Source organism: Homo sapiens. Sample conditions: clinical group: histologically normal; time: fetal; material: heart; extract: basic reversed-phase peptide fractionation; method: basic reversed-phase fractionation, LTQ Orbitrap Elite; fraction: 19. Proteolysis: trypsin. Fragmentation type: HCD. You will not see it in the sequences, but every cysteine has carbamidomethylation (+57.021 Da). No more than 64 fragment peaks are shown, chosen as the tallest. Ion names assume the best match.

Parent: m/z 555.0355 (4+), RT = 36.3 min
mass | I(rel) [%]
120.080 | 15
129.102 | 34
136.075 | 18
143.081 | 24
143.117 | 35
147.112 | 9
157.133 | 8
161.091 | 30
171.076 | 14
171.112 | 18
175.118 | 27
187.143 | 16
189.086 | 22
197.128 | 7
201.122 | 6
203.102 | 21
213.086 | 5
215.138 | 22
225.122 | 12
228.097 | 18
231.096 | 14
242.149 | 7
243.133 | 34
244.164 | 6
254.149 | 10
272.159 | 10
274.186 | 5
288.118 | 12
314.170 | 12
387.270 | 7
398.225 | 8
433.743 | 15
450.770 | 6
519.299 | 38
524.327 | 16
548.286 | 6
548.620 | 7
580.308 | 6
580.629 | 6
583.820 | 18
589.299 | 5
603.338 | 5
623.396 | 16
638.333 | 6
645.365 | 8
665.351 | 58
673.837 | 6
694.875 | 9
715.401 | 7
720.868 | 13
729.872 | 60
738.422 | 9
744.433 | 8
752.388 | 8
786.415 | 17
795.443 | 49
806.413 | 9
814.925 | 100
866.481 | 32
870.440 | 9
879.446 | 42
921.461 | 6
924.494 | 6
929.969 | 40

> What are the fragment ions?
mz,ion
175.118,y1
645.365,y6
744.433,y7
450.770,y8++
519.299,y9++
583.820,y10++
665.351,y11++
729.872,y12++
786.415,y13++
814.925,y14++
879.446,y15++
929.969,y16++
189.086,b2
720.868,y12-H2O++
806.413,y14-NH3++
870.440,y15-H2O++
921.461,y16-NH3++
171.076,b2-H2O
228.097,b3-H2O
161.091,a2
143.117,int(GL-CO)
171.112,int(GL)
187.143,int(LT-CO)
197.128,int(LT-H2O)
201.122,int(VT)
203.102,int(TE-CO)
213.086,int(TE-H2O)
215.138,int(LT)
225.122,int(LE-H2O)
231.096,int(TE)
243.133,int(LE)
254.149,int(TGL-H2O)
272.159,int(TGL)
288.118,int(TEG)
136.075,Y immonium

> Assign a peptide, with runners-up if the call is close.
STGLTEGLEYEHRVTAINAR - secure

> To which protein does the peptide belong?
Titin (TTN, Q8WZ42), residues 30920 to 30939.

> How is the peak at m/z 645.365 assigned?
At m/z 645.365 the ion is y6, which denotes the last 6 residues (TAINAR), charge 1+.

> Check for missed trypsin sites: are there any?
1, on the C-terminal side of R13.